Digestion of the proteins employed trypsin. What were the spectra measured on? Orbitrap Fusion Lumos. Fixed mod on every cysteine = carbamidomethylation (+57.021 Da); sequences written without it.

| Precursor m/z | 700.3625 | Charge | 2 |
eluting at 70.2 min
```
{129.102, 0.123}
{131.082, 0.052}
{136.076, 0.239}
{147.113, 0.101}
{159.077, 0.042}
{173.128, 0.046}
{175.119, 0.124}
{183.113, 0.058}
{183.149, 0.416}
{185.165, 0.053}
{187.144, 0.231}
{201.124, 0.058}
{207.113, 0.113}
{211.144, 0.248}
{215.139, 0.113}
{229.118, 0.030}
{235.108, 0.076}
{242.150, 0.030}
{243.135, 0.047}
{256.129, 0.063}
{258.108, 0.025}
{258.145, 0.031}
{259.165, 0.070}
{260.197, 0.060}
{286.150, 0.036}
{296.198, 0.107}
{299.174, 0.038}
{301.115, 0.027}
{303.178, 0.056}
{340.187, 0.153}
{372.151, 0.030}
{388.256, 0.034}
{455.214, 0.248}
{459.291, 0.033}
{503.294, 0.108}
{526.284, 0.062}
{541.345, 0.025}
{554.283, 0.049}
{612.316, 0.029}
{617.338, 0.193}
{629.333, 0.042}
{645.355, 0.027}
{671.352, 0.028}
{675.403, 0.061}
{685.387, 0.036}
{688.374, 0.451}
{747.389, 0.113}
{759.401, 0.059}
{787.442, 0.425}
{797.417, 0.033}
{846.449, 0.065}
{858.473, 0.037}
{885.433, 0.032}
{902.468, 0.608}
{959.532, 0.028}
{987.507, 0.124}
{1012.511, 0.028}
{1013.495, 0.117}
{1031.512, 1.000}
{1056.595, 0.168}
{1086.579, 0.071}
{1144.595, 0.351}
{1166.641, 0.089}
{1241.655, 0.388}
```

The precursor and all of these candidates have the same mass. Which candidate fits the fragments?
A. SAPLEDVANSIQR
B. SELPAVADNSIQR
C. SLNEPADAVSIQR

SAPLEDVANSIQR, labeled A. Match counts for b and y ions: 12 for A, 5 for B and 4 for C.

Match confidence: 99%
Matched peaks:
ion	m/z
y9	1031.51
y8	902.47
y6	688.37
y7	787.44
internal PL-CO	183.15
y11	1241.66
y10	1144.60
internal PL	211.14
internal PLED	455.21
y5	617.34
internal PLE	340.19
y1	175.12
y9-H2O	1013.50
internal LE-CO	215.14
y4	503.29
b3	256.13
internal SI	201.12
internal SI-H2O	183.11
y2	303.18
a2	131.08
internal PLEDV	554.28
internal LE	243.14
internal SI-CO	173.13
b2	159.08
y2-NH3	286.15
internal IQ	242.15
y11-H2O^2+	612.32
y6-NH3	671.35